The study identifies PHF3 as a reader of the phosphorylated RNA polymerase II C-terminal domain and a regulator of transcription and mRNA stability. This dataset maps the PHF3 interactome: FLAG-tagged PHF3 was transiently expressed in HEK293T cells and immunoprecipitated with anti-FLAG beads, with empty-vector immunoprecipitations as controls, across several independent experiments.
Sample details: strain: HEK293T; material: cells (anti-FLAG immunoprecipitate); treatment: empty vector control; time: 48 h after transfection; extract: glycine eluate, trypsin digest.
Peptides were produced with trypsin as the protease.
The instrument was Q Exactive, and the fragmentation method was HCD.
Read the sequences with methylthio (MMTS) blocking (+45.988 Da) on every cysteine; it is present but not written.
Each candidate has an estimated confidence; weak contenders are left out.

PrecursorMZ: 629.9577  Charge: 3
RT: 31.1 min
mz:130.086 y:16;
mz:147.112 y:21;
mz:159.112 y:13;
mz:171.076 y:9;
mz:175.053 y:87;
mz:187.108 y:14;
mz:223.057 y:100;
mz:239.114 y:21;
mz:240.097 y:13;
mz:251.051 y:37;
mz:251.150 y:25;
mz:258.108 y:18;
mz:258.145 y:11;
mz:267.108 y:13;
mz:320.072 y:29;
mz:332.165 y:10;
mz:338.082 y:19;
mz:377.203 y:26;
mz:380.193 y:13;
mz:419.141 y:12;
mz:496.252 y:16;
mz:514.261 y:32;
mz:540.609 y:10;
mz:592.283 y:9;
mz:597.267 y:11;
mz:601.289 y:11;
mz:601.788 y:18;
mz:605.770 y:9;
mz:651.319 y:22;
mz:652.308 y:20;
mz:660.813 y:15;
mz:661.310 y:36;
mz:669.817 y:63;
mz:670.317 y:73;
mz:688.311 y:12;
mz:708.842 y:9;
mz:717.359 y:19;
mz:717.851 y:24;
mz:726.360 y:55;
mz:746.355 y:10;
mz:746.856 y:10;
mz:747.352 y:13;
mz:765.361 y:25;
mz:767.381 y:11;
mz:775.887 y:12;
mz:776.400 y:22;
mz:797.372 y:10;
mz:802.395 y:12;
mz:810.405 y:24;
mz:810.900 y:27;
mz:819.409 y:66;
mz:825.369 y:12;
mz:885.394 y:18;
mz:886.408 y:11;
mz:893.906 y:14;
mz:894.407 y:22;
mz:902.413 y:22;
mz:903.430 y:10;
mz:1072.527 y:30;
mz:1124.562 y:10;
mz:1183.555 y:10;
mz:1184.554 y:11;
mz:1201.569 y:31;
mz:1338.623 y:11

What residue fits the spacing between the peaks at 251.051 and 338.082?
Observed difference: 87.031. Matching residue: serine (S). Residue mass: 87.032.

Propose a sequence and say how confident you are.
TCSVLHEGLHNHHTEK
How sure: 99%

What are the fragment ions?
[(223.057, "a2"), (670.317, "y11++ iso1"), (819.409, "y14++"), (669.817, "y11++"), (726.360, "y12++"), (251.051, "b2"), (661.310, "y11-NH3++"), (514.261, "y4"), (1201.569, "y10"), (1072.527, "y9"), (320.072, "b3-H2O"), (810.900, "y14-NH3++"), (377.203, "y3"), (251.150, "internal LH"), (765.361, "y6"), (717.851, "y12-NH3++"), (810.405, "y14-H2O++"), (902.413, "y7"), (894.407, "y15++ iso1"), (651.319, "y5"), (147.112, "y1"), (239.114, "internal HT"), (338.082, "b3"), (717.359, "y12-H2O++"), (885.394, "y7-NH3"), (496.252, "y4-H2O"), (130.086, "y1-NH3"), (660.813, "y11-H2O++"), (893.906, "y15++"), (187.108, "internal SV"), (380.193, "internal LHE"), (267.108, "internal HE"), (159.112, "internal SV-CO"), (747.352, "y6-H2O"), (419.141, "b4-H2O"), (775.887, "y13++"), (767.381, "y13-NH3++"), (258.145, "y2-H2O"), (1338.623, "y11"), (601.289, "y10++"), (1184.554, "y10-H2O iso1"), (1183.555, "y10-H2O"), (592.283, "y10-H2O++")]